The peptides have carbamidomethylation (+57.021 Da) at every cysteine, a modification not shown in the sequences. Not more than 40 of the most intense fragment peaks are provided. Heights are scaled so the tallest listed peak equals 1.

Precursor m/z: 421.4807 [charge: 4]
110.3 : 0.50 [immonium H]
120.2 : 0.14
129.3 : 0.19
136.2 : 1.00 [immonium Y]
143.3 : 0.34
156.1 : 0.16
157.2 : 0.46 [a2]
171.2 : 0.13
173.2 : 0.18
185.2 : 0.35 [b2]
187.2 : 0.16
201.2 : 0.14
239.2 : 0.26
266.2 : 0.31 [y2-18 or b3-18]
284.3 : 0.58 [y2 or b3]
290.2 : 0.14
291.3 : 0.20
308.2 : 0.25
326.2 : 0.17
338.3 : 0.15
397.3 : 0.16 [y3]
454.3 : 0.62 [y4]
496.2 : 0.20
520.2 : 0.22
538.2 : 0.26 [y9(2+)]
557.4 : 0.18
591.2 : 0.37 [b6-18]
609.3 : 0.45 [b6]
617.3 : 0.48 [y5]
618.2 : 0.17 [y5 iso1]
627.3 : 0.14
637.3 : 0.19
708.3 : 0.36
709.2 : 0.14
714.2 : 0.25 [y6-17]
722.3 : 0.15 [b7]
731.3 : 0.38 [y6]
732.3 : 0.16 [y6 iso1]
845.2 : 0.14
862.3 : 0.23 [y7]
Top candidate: LAVTHSLVMNYGLHK [0.99]
PTMs: none
Molecular formula: C76H123N21O20S
Error: -2.2 ppm
Cleavages seen: 8 of 14
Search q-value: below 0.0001
Source protein: Histone deacetylase (HDAC3, Q9VNC2)
Taxon: Drosophila melanogaster
Observed mass: 1681.894 Da
Residues the ladder does not order: L1-A2, V3-S6, L13-K15

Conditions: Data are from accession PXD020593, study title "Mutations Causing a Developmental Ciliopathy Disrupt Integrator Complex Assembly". Species listed for the study: Drosophila melanogaster and Homo sapiens. Conditions of this sample: strain: S2. Enzyme: trypsin. Acquisition was done on Orbitrap Fusion. Fragments were measured at unit resolution, so match them within 0.5 m/z.